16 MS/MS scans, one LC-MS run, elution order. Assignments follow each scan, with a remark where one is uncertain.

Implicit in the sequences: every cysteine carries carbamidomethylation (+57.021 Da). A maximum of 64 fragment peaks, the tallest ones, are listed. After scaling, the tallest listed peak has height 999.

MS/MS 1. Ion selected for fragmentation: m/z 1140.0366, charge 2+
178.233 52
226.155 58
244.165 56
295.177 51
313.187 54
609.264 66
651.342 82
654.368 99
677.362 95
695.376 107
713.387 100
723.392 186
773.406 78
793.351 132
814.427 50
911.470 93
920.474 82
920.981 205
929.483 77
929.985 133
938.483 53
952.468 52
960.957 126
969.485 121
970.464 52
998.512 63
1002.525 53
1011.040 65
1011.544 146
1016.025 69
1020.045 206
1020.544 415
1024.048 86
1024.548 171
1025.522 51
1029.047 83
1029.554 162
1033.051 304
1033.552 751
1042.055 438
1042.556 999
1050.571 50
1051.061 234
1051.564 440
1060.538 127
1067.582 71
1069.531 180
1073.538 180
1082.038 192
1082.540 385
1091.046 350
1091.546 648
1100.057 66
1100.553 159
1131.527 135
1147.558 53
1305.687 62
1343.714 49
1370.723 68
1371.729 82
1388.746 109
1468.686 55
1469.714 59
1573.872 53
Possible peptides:
* AQGQIRSPTKTHT(ph)PSPTS(ph)PK (confidence 0.55)
* AQGQIRSPTKTHT(ph)PSPT(ph)SPK (confidence 0.15)
* AQGQIRS(ph)PTKTHTPSPTS(ph)PK (confidence 0.10)
The fragments leave the site open.
Labelled peaks (first sequence): 226.155 y2-18 | 244.165 y2 | 313.187 y3-98 | 609.264 y5 | 654.368 b6 | 695.376 y7-98 | 723.392 b7-18 | 793.351 y7 | 1050.571 b10-17 | 1067.582 b10 | 1091.046 p-98^2 | 1091.546 p-98^2 isotope | 1131.527 p-17^2 | 1305.687 b12 | 1388.746 b13-98 | 1468.686 b13-18

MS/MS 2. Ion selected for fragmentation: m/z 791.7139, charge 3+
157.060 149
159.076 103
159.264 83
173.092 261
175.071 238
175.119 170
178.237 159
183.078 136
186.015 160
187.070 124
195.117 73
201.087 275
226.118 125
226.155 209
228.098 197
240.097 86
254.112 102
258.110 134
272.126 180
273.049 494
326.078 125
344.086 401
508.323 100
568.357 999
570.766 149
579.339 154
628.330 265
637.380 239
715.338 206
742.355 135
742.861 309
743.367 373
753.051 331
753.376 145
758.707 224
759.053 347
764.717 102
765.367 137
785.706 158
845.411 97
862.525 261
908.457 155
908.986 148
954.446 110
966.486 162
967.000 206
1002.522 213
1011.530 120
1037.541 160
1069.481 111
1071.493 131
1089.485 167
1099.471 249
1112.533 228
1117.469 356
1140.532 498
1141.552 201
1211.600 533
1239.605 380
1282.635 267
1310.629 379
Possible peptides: no reliable match

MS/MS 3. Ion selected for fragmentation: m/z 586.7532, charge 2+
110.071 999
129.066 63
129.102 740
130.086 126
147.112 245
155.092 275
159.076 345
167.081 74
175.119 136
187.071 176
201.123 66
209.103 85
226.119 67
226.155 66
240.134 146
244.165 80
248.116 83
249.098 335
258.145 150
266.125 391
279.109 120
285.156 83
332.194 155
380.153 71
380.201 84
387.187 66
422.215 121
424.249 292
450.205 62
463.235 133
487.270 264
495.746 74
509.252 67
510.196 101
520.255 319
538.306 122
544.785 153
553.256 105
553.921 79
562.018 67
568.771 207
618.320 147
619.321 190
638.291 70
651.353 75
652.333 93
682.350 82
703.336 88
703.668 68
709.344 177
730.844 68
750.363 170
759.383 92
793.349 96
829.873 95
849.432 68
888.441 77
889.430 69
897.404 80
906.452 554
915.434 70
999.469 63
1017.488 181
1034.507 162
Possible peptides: not identified

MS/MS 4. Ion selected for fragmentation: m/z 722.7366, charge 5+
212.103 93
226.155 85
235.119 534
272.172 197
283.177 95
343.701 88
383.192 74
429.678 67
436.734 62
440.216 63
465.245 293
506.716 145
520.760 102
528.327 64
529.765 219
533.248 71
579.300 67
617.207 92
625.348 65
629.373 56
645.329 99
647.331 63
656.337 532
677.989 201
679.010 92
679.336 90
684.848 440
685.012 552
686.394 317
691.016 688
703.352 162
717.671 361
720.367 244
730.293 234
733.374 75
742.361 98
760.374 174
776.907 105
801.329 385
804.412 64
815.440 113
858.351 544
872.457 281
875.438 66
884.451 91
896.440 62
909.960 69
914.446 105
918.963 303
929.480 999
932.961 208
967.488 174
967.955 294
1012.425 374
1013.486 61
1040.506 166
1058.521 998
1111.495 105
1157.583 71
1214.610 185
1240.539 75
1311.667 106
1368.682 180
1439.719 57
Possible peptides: no reliable match

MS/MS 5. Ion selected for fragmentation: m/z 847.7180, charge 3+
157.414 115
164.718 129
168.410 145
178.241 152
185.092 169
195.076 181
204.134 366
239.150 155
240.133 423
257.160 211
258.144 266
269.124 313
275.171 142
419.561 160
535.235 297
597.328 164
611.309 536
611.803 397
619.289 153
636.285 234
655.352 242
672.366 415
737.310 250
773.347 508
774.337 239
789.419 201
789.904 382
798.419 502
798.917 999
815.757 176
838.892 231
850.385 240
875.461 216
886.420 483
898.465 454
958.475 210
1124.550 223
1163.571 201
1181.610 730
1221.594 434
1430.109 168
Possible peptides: no confident match

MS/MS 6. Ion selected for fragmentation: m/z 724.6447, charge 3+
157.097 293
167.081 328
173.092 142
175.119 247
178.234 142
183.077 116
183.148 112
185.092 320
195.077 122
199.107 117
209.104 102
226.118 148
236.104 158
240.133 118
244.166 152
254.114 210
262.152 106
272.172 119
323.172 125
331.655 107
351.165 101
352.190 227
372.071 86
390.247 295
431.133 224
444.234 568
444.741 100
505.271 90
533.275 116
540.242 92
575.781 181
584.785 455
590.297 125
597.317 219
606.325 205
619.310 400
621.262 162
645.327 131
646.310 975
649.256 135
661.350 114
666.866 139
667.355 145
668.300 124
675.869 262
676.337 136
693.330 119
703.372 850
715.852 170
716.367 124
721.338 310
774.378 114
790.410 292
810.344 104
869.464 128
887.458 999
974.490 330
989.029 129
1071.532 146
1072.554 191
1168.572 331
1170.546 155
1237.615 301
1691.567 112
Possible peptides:
* MGPSSS(ph)PIPS(ph)PSPSPTDSKR (confidence 0.60)
* MGPSS(ph)SPIPS(ph)PSPSPTDSKR (confidence 0.20)
* MGPS(ph)SSPIPS(ph)PSPSPTDSKR (confidence 0.15)
The fragments leave the site open.
Protein: Protein kinase C gamma type (Prkcg, P63318)
Labelled peaks (first sequence): 175.119 y1 | 352.190 y6^2 | 390.247 y3 | 444.234 y8^2 | 505.271 y4 | 606.325 y5 | 619.310 y12-98^2 | 649.256 internal PSSS(ph)PI | 668.300 y12^2 | 703.372 y6 | 790.410 y7 | 887.458 y8 | 974.490 y9 | 1071.532 y10 | 1237.615 y12-98

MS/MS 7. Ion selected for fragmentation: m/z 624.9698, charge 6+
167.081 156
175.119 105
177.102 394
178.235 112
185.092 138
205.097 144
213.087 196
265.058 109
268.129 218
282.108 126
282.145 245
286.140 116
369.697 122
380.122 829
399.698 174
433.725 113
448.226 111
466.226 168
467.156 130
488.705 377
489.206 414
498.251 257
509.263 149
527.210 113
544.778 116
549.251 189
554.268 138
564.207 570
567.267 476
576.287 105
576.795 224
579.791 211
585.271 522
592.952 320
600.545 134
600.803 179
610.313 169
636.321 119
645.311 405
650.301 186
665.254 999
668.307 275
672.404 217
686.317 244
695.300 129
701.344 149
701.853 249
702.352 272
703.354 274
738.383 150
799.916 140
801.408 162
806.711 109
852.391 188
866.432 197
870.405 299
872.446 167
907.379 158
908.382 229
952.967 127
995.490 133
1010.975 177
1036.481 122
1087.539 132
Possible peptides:
* GFQPSRPTAQQEPDGKPASS(ph)PVIMASQTTHKEEK (confidence 0.60)
* GFQPSRPTAQQEPDGKPAS(ph)SPVIMASQTTHKEEK (confidence 0.15)
* GFQPS(ph)RPTAQQEPDGKPASSPVIMASQTTHKEEK (confidence 0.10)
The fragments leave the site open.
Protein: Coatomer subunit beta' (Copb2, O55029)
Labelled peaks (first sequence): 177.102 a2 | 205.097 b2 | 579.791 y10^2 | 645.311 y11^2 | 701.853 y12^2 | 702.352 y12^2 isotope | 799.916 y14^2 | 806.711 y22^3 | 872.446 y7 | 1010.975 y18^2 | 1087.539 y9

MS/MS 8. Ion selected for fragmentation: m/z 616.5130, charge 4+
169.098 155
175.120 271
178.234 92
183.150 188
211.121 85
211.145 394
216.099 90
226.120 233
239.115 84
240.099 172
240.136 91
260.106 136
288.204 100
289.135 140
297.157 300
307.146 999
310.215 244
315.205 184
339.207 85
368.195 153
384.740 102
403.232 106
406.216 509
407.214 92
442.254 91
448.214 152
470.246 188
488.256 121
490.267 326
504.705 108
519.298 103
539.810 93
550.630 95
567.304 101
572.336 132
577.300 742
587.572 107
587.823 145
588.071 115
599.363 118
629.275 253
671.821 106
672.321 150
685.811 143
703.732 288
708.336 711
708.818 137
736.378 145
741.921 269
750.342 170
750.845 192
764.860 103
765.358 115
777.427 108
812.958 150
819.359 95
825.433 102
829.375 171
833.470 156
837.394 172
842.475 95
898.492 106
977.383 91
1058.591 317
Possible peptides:
* AS(ph)PALGSGHHDGSGDSLEMSSLDR (confidence 0.65)
* ASPALGS(ph)GHHDGSGDSLEMSSLDR (confidence 0.10)
* ASPALGSGHHDGS(ph)GDSLEMSSLDR (confidence 0.10)
* ASPALGSGHHDGSGDS(ph)LEMSSLDR (confidence 0.05)
The fragments leave the site open.
Labelled peaks (first sequence): 175.120 y1 | 339.207 internal PALG | 403.232 y3 | 490.267 y4 | 577.300 y5 | 708.336 y6 | 764.860 b17-98^2 | 765.358 b17-98^2 isotope | 819.359 y7-18 | 829.375 b18-98^2 | 837.394 y7

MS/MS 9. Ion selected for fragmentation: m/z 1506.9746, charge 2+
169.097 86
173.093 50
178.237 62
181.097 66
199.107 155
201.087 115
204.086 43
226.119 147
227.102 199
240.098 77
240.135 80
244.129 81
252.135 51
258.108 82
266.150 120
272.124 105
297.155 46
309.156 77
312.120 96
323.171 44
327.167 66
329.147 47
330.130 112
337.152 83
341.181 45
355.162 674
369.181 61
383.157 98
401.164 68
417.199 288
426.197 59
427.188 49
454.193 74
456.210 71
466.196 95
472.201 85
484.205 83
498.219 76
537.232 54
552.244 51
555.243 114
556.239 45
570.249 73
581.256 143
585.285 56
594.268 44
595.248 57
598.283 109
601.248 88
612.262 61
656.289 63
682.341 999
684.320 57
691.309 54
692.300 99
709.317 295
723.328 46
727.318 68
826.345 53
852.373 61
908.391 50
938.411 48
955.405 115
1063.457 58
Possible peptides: no reliable match

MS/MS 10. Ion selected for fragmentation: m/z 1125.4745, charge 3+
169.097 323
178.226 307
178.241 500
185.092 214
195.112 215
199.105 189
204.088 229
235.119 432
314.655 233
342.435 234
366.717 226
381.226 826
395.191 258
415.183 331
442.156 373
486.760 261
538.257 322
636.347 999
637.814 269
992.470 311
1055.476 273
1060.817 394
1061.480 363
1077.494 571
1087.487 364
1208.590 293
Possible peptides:
* TPSELHNDNFS(ph)LSTIAEGS(ph)HPNDDPSAPHK (confidence 0.15)
* TPSELHNDNFSLS(ph)TIAEGS(ph)HPNDDPSAPHK (confidence 0.10)
* TPSELHNDNFS(ph)LS(ph)TIAEGSHPNDDPSAPHK (confidence 0.05)
* TPSELHNDNFSLST(ph)IAEGS(ph)HPNDDPSAPHK (confidence 0.05)
The fragments leave the site open.
Labelled peaks (first sequence): 199.105 b2 | 381.226 y3 | 415.183 b4 | 442.156 internal PNDD | 636.347 y6 | 1061.480 y20-98^2 | 1077.494 y10

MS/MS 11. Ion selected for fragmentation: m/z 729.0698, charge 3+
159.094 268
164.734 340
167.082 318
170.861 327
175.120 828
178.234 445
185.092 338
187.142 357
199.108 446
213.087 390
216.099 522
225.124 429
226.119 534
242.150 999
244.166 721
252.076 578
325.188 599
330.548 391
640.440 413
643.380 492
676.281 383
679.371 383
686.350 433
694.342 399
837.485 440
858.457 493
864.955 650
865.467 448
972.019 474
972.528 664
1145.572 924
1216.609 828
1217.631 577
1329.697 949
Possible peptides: unidentified

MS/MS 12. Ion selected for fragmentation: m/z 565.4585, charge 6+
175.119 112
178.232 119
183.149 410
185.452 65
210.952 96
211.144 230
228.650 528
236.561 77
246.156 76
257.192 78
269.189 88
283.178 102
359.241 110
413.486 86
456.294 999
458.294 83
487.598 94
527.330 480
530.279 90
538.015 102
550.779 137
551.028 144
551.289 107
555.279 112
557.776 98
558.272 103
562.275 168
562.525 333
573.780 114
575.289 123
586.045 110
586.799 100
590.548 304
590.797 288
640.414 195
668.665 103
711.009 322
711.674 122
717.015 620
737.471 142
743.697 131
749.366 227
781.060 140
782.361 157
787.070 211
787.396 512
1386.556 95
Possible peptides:
* LPPGKPGVGDVSRPFS(ph)PPIHSSS(ph)PPPIAPLAR (confidence 0.35)
* LPPGKPGVGDVSRPFS(ph)PPIHSS(ph)SPPPIAPLAR (confidence 0.10)
* LPPGKPGVGDVS(ph)RPFSPPIHSSS(ph)PPPIAPLAR (confidence 0.10)
* LPPGKPGVGDVSRPFS(ph)PPIHS(ph)SSPPPIAPLAR (confidence 0.10)
The fragments leave the site open.
Labelled peaks (first sequence): 175.119 y1 | 183.149 a2 | 211.144 b2 | 228.650 y4^2 | 246.156 y2 | 283.178 internal PGK | 359.241 y3 | 456.294 y4 | 527.330 y5 | 640.414 y6 | 737.471 y7

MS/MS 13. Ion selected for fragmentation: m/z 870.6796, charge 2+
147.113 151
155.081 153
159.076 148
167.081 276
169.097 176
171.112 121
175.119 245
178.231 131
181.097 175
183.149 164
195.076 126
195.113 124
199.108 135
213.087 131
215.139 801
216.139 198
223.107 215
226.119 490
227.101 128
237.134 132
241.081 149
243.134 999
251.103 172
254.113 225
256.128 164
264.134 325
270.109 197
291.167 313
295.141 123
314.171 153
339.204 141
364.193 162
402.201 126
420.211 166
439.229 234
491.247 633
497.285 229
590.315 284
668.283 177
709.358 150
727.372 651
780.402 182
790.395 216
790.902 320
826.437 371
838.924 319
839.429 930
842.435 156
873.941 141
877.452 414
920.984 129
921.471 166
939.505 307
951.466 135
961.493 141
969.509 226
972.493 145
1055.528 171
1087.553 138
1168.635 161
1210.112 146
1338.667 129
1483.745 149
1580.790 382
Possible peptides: unidentified

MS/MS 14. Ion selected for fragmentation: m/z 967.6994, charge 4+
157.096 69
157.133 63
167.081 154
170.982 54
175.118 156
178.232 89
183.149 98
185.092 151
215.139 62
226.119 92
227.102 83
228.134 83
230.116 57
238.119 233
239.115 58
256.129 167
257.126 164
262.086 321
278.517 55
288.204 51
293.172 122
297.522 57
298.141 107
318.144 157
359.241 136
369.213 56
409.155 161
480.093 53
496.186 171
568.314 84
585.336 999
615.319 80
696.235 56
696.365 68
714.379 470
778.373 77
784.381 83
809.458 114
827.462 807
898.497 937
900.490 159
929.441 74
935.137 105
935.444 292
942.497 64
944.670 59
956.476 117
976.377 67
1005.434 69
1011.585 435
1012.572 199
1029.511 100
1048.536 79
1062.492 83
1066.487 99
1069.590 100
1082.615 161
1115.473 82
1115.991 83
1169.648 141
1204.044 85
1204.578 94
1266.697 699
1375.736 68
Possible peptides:
* TCFSPAS(ph)DGS(ph)DFTFLRPLSVQQPSALALEPEALR (confidence 0.20)
* TCFSPAS(ph)DGSDFTFLRPLS(ph)VQQPSALALEPEALR (confidence 0.15)
* TCFSPASDGS(ph)DFTFLRPLS(ph)VQQPSALALEPEALR (confidence 0.15)
* TCFSPAS(ph)DGSDFT(ph)FLRPLSVQQPSALALEPEALR (confidence 0.10)
The fragments leave the site open.
Labelled peaks (first sequence): 157.096 internal SP-28 | 167.081 internal SP-18 | 175.118 y1 | 185.092 internal SP | 226.119 internal QP | 227.102 internal EP | 228.134 internal VQ | 238.119 internal SPA-18 | 256.129 internal SPA | 257.126 internal QQ | 262.086 b2 | 288.204 y2 | 293.172 y5^2 | 298.141 internal PEA | 359.241 y3 | 369.213 internal PSAL | 409.155 b3 | 496.186 b4 | 568.314 y5-17 | 585.336 y5 | 696.365 y6-18 | 714.379 y6 | 809.458 y7-18 | 827.462 y7 | 898.497 y8 | 1011.585 y9 | 1082.615 y10 | 1169.648 y11 | 1266.697 y12

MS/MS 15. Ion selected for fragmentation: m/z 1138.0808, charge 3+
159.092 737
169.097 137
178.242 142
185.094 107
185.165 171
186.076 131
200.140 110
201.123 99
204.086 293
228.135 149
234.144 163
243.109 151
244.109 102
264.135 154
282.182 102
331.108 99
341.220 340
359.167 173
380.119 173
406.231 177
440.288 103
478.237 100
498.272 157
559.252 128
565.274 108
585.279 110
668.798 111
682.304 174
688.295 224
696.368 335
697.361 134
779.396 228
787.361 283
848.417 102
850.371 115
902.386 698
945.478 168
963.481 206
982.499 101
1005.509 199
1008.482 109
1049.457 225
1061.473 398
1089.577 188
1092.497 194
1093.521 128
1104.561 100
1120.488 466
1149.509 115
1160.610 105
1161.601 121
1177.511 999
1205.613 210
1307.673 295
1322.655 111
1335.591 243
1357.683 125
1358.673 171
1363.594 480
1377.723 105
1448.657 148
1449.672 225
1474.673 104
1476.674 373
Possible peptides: no peptide assigned

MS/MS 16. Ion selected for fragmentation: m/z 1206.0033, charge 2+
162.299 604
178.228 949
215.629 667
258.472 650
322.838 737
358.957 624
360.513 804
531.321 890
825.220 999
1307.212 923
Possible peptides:
* EASGEM(ox)ENMKQQY(ph)EEDLRK (confidence 0.15)
* EAS(ph)GEM(ox)ENMKQQYEEDLRK (confidence 0.10)
* EAS(ph)GEMENM(ox)KQQYEEDLRK (confidence 0.10)
The fragments leave the site open.
Labelled peaks (first sequence): 531.321 y4

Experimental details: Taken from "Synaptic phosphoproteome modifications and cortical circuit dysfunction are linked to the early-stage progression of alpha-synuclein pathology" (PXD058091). The sample material stems from Mus musculus. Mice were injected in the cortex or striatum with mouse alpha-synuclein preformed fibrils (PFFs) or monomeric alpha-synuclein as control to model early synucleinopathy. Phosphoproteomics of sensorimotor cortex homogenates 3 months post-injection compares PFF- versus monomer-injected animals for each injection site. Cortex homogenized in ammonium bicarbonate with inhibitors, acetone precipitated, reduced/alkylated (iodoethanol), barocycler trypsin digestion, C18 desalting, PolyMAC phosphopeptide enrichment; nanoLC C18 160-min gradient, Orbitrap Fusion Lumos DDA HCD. Conditions of this sample: strain: C57; material: sensorimotor cortex homogenate; treatment: alpha-synuclein preformed fibrils; time: 3 months post-injection; extract: phosphopeptide enrichment (PolyMAC). Digestion protease: trypsin. Which instrument and fragmentation? Orbitrap Fusion Lumos and HCD.